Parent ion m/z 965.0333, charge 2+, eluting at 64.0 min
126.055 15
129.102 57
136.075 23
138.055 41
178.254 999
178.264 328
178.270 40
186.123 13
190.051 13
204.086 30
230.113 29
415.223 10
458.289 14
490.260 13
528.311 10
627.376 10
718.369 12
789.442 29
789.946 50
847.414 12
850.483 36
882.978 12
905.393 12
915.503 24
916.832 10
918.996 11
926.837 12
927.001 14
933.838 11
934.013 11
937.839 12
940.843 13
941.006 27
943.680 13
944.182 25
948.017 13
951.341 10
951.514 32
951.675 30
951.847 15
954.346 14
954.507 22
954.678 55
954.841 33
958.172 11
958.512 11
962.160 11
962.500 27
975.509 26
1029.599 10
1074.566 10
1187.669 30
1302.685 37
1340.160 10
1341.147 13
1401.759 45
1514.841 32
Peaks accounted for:
789.95,b(14)-NH3^2+
1401.76,y(12)
1302.69,y(11)
850.48,y(15)^2+
1514.84,y(13)
1187.67,y(10)
789.44,b(14)-H2O^2+
230.11,b(2)
975.51,y(8)
490.26,y(4)
718.37,y(6)
847.41,y(7)
1074.57,y(9)
627.38,b(6)
528.31,b(5)
415.22,b(4)
Call: TQGKIVDLVKELDRDTV (0.99)
Molecular formula: C83H145N23O29
Precursor error: -3.0 ppm
Share of listed intensity explained: 16%
Bonds covered: 10 of 16
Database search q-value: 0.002
Protein match: Alpha-1-antitrypsin (SERPINA1, P01009)
Position in protein: 189-205

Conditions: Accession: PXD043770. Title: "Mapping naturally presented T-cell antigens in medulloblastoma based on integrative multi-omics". organism=Homo sapiens. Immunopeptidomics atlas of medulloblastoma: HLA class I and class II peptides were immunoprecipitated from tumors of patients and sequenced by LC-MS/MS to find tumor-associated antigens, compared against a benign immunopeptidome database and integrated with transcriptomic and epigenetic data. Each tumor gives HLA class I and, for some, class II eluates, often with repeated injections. Sample details: material: brain tumor tissue; clinical group: medulloblastoma; extract: HLA class II immunoprecipitation (Tü39 and L243). The analysis was done without digesting the sample with a protease. Acquired on Orbitrap Fusion Lumos with HCD.